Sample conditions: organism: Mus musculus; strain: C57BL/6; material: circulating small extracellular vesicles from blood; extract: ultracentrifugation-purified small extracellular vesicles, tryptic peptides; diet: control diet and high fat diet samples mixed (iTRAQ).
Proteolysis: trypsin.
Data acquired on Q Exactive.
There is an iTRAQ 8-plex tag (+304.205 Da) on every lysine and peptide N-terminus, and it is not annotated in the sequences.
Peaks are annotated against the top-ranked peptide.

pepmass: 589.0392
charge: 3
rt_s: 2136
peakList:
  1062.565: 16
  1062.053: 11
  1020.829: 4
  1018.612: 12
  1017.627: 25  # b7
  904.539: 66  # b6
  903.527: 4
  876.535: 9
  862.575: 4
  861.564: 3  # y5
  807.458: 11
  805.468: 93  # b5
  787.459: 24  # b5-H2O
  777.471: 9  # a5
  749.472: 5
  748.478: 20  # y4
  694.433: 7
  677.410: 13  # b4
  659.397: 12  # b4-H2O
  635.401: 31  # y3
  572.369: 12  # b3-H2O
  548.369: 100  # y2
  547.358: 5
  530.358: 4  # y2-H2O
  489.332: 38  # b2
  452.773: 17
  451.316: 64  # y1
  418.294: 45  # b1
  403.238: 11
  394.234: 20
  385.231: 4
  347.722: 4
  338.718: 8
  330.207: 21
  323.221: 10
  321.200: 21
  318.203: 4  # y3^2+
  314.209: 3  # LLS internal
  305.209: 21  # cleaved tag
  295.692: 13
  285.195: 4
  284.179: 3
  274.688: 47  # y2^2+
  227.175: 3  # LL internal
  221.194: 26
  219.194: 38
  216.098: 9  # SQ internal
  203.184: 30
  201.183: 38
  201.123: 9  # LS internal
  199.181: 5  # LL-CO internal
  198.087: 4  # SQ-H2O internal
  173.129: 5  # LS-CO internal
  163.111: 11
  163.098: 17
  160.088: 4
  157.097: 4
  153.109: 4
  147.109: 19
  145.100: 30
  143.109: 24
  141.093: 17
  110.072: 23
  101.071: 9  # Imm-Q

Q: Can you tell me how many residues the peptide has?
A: Peptide length = 11 residues.

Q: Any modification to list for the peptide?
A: Modifications to report: none.

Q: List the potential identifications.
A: LATSQVLLSPK (firm)

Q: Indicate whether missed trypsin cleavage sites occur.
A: None present.

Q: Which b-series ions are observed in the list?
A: b1, b2, b4, b5, b6 and b7.

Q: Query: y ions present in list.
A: y1, y2, y3, y4 and y5.